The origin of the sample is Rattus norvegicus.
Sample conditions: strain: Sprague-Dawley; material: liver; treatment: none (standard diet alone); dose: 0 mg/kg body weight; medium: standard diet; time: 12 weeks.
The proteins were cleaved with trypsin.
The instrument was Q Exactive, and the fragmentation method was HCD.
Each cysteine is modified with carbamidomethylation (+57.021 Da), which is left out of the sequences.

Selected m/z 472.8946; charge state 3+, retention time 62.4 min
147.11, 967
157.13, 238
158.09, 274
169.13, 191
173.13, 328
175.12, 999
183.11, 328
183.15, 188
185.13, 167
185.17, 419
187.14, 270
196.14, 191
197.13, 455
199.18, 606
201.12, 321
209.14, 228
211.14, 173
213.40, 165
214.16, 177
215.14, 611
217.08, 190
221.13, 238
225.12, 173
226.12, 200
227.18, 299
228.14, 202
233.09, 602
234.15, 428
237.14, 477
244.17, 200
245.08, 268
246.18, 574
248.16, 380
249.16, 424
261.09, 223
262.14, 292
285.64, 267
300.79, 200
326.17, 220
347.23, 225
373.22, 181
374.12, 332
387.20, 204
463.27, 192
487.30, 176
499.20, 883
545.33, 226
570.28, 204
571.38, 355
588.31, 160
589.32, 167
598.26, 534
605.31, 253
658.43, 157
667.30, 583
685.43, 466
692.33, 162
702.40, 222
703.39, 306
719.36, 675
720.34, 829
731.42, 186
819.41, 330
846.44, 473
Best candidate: HVM(ox)DVVDEELSK
Assignment confidence: confident
Bond coverage: 8 of 11
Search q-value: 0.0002
Protein's organism: Rattus norvegicus
Neutral mass: 1415.662 Da
Residues the ladder does not order: H1-V2, M3-D4
Assignments: 147.11 y_1, 499.20 b_4, 720.34 y_6, 598.26 b_5, 237.14 b_2, 234.15 y_2, 374.12 DEE internal, 819.41 y_7, 605.31 y_5, 209.14 a_2, 347.23 y_3